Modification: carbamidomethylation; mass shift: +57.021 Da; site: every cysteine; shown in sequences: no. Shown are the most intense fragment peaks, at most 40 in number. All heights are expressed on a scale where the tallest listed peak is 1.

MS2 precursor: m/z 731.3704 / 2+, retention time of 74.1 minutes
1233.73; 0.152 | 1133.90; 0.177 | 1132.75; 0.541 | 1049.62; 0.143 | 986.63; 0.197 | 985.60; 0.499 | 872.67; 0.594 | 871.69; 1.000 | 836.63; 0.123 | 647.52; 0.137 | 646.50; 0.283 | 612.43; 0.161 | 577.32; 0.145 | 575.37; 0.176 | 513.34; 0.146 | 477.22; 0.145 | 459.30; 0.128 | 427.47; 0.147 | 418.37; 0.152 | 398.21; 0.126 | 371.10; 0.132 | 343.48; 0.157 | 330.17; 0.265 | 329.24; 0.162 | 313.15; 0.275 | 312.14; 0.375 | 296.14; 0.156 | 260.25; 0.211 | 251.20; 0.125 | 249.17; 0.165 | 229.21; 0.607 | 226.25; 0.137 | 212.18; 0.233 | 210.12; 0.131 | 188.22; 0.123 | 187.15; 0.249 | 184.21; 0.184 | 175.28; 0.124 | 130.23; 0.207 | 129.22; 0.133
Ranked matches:
#1 NNTFNPQSLADLK (99%)
Mods: none
Elemental formula: C63H100N18O22
Calculated monoisotopic mass: 1460.7260 Da
Precursor error: +0.2 ppm
Cleavages seen: 6 of 12
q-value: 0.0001
Measured neutral mass: 1460.726 Da
Annotated peaks:
* 129.22 = y(1)-H2O+
* 130.23 = y(1)-NH3+
* 212.18 = b(2)-NH3+
* 229.21 = b(2)+
* 260.25 = y(2)+
* 312.14 = b(3)-H2O+
* 330.17 = b(3)+
* 427.47 = y(8)-H2O++
* 459.30 = b(4)-H2O+
* 477.22 = b(4)+
* 646.50 = y(6)+
* 647.52 = y(6)+ isotope
* 871.69 = y(8)+
* 872.67 = y(8)+ isotope
* 985.60 = y(9)+
* 986.63 = y(9)+ isotope
* 1132.75 = y(10)+
* 1133.90 = y(10)+ isotope
* 1233.73 = y(11)+

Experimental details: The sample was sourced from Deinococcus radiodurans R1 = ATCC 13939 = DSM 20539. Sample details: strain: R1 (ATCC 13939); material: whole-cell lysate; genotype: wild type; treatment: 8-oxoG-modified RNA bait; medium: TGY; time: harvested at OD600 0.8; extract: RNA affinity pull-down eluate. enzyme=trypsin. Spectra were acquired by HCD fragmentation. The fragment scans are low resolution (about ±0.5 m/z).